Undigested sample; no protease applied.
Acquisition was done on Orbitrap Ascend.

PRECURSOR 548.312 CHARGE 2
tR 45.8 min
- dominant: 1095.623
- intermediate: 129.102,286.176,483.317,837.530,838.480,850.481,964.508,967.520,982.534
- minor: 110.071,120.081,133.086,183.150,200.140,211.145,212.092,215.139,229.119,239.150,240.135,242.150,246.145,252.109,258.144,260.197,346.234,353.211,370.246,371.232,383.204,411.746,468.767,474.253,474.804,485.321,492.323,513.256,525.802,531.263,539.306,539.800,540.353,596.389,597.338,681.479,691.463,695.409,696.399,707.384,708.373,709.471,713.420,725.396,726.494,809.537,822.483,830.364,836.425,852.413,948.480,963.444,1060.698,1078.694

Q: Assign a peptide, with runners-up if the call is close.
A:
1. KELQTLHNL, 0.99

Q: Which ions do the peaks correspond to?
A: 246.145 [y2], 383.204 [y3], 597.338 [y5], 725.396 [y6], 838.480 [y7], 967.520 [y8], 258.144 [b2], 371.232 [b3], 713.420 [b6], 850.481 [b7], 229.119 [y2-NH3], 707.384 [y6-H2O], 708.373 [y6-NH3], 240.135 [b2-H2O], 695.409 [b6-H2O], 696.399 [b6-NH3], 474.253 [b8-NH3(2+)], 822.483 [a7], 539.306 [precursor-H2O(2+)], 539.800 [precursor-NH3(2+)], 1095.623 [precursor], 110.071 [immonium H]